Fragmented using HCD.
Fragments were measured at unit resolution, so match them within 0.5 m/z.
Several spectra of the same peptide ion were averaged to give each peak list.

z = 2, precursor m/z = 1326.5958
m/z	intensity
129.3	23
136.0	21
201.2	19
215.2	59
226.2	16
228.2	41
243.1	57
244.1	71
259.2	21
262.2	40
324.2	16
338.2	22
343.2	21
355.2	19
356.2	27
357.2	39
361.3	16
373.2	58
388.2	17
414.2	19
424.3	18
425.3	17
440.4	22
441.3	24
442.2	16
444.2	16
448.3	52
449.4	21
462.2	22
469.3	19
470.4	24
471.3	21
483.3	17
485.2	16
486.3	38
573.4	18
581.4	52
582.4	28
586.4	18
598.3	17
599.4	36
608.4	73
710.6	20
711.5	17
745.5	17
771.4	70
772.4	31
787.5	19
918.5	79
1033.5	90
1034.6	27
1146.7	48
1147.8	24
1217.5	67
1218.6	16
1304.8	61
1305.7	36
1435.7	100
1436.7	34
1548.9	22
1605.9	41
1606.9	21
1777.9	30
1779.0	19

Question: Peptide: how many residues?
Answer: 23 residues long.

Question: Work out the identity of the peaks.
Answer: 262.2 -> y2; 361.3 -> y3; 448.3 -> y4; 608.4 -> y5; 771.4 -> y6; 918.5 -> y7; 1033.5 -> y8; 1146.7 -> y9; 1304.8 -> y11; 1435.7 -> y12; 1548.9 -> y13; 1605.9 -> y14; 1777.9 -> y16; 243.1 -> b2; 356.2 -> b3; 470.4 -> b4; 599.4 -> b5; 129.3 -> y1-H2O; 226.2 -> b2-NH3; 338.2 -> b3-H2O; 581.4 -> b5-H2O; 215.2 -> a2; 1217.5 -> y10 or b11; 136.0 -> imm(Y); 449.4 -> y4 13C; 772.4 -> y6 13C; 1034.6 -> y8 13C; 1147.8 -> y9 13C; 1305.7 -> y11 13C; 1436.7 -> y12 13C; 1606.9 -> y14 13C; 1779.0 -> y16 13C

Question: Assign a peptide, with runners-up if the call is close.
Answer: EIINEEFGDGIMSAIDFYC(cam)SVDK (99%)

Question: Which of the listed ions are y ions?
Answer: y2, y3, y4, y5, y6, y7, y8, y9, y11, y12, y13, y14 and y16.

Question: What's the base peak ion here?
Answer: The signal at m/z 1435.7 corresponds to y12, namely the last 12 residues (MSAIDFYCSVDK), charge 1+.

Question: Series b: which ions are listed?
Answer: b2, b3, b4 and b5.